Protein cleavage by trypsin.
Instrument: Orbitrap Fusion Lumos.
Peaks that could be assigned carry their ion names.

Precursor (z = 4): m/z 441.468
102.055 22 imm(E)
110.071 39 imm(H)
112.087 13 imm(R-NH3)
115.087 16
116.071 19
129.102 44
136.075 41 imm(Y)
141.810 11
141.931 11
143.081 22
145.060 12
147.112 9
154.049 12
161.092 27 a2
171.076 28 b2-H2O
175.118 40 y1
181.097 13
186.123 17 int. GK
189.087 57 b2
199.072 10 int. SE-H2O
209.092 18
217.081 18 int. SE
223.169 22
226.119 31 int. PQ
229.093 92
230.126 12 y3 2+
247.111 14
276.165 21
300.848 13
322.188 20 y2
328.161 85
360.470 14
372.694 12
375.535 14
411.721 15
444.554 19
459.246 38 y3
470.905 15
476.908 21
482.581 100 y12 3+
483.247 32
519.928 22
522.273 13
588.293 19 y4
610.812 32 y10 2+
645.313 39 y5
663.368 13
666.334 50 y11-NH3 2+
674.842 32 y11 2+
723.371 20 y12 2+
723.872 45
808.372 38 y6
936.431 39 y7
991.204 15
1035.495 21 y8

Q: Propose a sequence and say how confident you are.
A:
1. TSEPQGKVQYGEHFR, probability 99%

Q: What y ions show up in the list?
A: y1, y2, y3, y4, y5, y6, y7, y8, y10, y11 and y12.

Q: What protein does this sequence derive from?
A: Protein FAM209A (FAM209A, Q5JX71), residues 29 to 43.

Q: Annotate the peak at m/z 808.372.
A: Identity of m/z 808.372: y6 - the last 6 residues (YGEHFR), charge 1+.

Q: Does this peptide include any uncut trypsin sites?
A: 1, on the C-terminal side of K7.